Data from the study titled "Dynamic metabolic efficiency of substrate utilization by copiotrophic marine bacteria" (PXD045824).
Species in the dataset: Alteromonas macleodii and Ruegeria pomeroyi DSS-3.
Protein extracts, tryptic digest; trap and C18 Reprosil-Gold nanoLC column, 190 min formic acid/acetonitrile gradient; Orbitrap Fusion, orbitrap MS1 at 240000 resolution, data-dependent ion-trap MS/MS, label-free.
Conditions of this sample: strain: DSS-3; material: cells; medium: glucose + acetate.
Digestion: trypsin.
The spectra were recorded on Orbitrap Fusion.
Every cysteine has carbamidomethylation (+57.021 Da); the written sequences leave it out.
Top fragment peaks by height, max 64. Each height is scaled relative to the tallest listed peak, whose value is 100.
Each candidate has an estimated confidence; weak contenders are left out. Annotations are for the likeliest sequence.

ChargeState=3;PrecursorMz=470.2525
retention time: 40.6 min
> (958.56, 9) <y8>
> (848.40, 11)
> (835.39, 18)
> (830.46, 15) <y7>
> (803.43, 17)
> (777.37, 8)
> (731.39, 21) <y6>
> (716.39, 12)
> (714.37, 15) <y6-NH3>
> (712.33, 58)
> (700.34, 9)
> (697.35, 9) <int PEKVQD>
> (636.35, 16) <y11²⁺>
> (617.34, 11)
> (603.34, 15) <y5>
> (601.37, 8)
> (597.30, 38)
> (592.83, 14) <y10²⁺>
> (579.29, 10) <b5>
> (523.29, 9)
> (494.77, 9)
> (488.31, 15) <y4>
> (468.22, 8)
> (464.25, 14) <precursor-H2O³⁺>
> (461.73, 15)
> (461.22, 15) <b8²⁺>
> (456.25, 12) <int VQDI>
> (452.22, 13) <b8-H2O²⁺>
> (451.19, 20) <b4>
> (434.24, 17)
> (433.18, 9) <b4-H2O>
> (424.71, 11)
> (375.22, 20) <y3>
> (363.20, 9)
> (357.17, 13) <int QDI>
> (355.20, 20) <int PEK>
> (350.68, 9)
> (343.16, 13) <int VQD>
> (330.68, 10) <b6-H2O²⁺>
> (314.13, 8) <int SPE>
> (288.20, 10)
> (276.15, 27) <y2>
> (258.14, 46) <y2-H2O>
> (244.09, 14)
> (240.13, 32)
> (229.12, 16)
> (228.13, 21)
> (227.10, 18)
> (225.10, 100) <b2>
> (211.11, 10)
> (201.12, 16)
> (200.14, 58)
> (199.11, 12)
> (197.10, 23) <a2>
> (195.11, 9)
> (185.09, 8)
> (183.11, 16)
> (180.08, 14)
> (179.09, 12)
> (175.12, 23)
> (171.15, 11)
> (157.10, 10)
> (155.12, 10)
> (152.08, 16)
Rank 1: HSPEKVQDIVEK
Confidence: very high
Molecular formula: C61H101N17O21
Calculated mass: 1407.7358 Da
Matched intensity: 45%
From protein: Glutamyl-tRNA synthetase (SPOA0324, Q5LKQ7)
Position in protein: 147-158
Taxon: Ruegeria pomeroyi
Observed mass: 1407.736 Da